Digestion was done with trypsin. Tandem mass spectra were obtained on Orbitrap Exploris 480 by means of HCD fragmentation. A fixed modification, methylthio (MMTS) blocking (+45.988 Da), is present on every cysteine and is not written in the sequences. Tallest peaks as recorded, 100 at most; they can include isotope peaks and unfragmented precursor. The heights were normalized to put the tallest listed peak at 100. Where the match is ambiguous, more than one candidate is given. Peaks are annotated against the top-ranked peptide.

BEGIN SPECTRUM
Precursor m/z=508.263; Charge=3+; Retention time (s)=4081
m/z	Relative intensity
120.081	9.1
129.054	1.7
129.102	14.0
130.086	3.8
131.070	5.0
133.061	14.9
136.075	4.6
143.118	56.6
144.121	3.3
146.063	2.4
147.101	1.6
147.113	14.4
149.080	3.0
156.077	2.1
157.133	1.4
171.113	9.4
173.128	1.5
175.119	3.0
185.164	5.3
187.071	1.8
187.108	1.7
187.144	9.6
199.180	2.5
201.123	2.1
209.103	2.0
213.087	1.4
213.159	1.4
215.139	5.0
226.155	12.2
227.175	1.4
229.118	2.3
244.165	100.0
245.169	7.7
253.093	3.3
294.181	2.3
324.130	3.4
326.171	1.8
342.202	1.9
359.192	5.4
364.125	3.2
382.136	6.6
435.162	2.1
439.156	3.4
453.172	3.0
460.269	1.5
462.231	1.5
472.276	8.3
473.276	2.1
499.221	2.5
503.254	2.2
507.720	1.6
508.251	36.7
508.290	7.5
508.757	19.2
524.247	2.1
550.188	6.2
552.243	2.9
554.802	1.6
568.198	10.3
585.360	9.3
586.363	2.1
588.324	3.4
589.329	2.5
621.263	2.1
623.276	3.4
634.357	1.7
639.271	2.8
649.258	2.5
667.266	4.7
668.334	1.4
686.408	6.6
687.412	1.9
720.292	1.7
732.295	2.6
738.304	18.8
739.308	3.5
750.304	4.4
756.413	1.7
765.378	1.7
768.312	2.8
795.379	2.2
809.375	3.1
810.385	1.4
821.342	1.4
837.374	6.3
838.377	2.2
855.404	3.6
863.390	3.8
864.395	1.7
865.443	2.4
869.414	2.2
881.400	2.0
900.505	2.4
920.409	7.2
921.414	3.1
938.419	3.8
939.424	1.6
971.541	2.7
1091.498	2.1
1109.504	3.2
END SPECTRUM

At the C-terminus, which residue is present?
Lysine, written K.

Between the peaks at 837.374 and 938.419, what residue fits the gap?
Difference 101.045, in line with threonine (T) (residue mass 101.048).

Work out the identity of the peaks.
147.113 y1, 244.165 y2, 359.192 y3, 472.276 y4, 585.360 y5, 686.408 y6, 900.505 y8, 971.541 y9, 554.802 y10++, 171.113 b2, 552.243 b5, 623.276 b6, 738.304 b7, 837.374 b8, 938.419 b9, 129.102 y1-H2O, 130.086 y1-NH3, 226.155 y2-H2O, 720.292 b7-H2O, 920.409 b9-H2O, 143.118 a2, 524.247 a5, 809.375 a8, 173.128 int VT-CO, 187.071 int AD, 187.144 int TL-CO, 199.180 int LI-CO, 201.123 int VT, 209.103 int HA, 213.087 int DP, 215.139 int TL, 227.175 int LI, 229.118 int ID, 253.093 int DH, 324.130 int DHA, 326.171 int IDP, 342.202 int LID, 364.125 int EDH-H2O, 382.136 int EDH, 439.156 int DHAD, 453.172 int EDHA, 144.121 a2 isotope, 245.169 y2 isotope, 473.276 y4 isotope, 586.363 y5 isotope, 687.412 y6 isotope, 739.308 b7 isotope, 810.385 a8 isotope, 838.377 b8 isotope, 921.414 b9-H2O isotope, 939.424 b9 isotope

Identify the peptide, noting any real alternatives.
GLEDHADVTLIDPK (99%)

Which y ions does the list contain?
y1, y2, y3, y4, y5, y6, y8, y9 and y10.

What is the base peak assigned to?
m/z 244.165 corresponds to y2, i.e. the last 2 residues (PK), charge 1+.